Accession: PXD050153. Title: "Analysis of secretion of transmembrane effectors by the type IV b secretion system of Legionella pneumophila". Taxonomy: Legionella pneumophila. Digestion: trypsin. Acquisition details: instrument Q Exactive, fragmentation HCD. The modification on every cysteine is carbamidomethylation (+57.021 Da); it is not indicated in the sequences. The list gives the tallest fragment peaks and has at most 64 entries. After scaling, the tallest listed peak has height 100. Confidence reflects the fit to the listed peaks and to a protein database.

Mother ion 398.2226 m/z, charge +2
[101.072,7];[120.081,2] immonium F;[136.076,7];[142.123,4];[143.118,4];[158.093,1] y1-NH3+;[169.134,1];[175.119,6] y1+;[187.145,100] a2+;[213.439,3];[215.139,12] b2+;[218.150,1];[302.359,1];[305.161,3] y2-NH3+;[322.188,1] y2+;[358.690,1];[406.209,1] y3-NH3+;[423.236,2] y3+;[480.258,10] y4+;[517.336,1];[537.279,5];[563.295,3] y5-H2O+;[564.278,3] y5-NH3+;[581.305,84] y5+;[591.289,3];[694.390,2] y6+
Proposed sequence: TITGTFR [firm, 99%]
Modifications: none | Chemical formula: C35H58N10O11 | Matched intensity: 86% | Bond coverage: 6 of 6 | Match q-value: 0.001 | Source protein: Enhanced entry protein EnhA (C3928_04245, A0A0C9NYS4) | Protein positions: 103-109 | Organism: Legionella pneumophila